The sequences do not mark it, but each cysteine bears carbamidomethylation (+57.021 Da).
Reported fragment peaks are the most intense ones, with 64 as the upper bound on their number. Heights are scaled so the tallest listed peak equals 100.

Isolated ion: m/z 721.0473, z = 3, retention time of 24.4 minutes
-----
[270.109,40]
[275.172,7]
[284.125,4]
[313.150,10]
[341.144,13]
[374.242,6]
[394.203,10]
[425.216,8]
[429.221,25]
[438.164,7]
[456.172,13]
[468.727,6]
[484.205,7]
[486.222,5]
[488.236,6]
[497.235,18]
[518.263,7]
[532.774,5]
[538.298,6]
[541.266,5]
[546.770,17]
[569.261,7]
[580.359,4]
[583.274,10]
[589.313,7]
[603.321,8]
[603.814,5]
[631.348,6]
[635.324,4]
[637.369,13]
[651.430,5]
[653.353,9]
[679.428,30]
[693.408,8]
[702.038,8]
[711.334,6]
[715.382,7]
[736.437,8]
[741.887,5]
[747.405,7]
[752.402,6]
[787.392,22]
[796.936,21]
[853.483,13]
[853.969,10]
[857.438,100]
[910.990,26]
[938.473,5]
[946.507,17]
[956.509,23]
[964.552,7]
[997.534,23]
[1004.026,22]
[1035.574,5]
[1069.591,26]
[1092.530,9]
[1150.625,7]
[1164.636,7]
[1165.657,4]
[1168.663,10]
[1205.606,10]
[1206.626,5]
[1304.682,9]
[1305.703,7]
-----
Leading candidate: GPDADIVSTHVLVPEEQVQK (90%)
Mods: none | Molecular formula: C94H153N25O33 | Calculated monoisotopic mass: 2160.1063 Da | Error: +6.4 ppm | Bonds covered: 15 of 19 | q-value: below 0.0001 | Taxon: Myxococcus xanthus | Observed mass: 2160.120 Da | Residues the ladder does not order: S8-T9, P14-E15, E16-Q17, Q19-K20
Identified fragments: b3 (270.11), y2 (275.17), internal PDA (284.13), a4 (313.15), b4 (341.14), y3 (374.24), internal VSTH (425.22), y7 2+ (429.22), b5-H2O (438.16), b5 (456.17), internal PEEQ (484.21), internal EEQV (486.22), b10-H2O 2+ (488.24), b10 2+ (497.24), a6 (541.27), b11 2+ (546.77), b6 (569.26), internal PEEQV (583.27), b12 2+ (603.32), y5 (631.35), y11 2+ (653.35), y19 3+ (702.04), internal PEEQVQ (711.33), y13 2+ (747.41), y14 2+ (796.94), y15 2+ (853.48), y7 (857.44), y16 2+ (910.99), y17 2+ (946.51), y8 (956.51), y18 2+ (1004.03), y9 (1069.59), b11 (1092.53), y10-H2O (1150.63), y10 (1168.66), b12 (1205.61), b13 (1304.68), y11 (1305.70)

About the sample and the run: Organism of origin: Myxococcus xanthus DK 1622. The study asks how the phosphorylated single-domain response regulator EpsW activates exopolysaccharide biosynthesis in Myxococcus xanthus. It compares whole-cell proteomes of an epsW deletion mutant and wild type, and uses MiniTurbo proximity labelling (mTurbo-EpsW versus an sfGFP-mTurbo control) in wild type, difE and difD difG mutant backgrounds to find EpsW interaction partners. Experimental condition: strain: DK1622 background; material: cells. Enzyme used for proteolysis: trypsin. The fragmentation method was HCD, and the measurements were made on Orbitrap Exploris 480.